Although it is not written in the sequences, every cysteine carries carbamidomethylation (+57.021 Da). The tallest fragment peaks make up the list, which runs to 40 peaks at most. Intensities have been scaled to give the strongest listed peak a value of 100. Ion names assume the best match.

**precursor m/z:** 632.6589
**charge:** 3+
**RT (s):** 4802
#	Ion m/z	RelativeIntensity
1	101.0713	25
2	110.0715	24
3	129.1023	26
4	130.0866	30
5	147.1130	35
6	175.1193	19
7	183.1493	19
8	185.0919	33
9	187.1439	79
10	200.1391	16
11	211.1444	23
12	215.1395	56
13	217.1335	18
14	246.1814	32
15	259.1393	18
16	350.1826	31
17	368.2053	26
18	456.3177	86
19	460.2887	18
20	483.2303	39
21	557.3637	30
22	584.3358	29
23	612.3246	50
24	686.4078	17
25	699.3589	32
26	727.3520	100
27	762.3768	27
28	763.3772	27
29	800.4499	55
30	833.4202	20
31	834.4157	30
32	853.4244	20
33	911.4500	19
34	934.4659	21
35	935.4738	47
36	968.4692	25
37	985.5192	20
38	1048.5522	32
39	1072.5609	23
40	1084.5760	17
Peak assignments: y1 = 147.1130, y2 = 246.1814, y4 = 456.3177, y5 = 557.3637, y6 = 686.4078, y7 = 800.4499, y10 = 1072.5609, b4 = 483.2303, b6 = 727.3520, y1-H2O = 129.1023, y1-NH3 = 130.0866, a2 = 185.0919, a6 = 699.3589, internal-PL-CO = 183.1493, internal-PL = 211.1444, internal-PNR = 368.2053, internal-PNRPF = 612.3246, imm Q = 101.0713
Top hit: DPNRPFPSGQNETPLVK - 0.99
Elemental formula: C83H130N24O27
Monoisotopic mass: 1894.9537 Da
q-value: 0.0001

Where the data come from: Enzyme used for proteolysis: trypsin. Acquisition instrument: Q Exactive.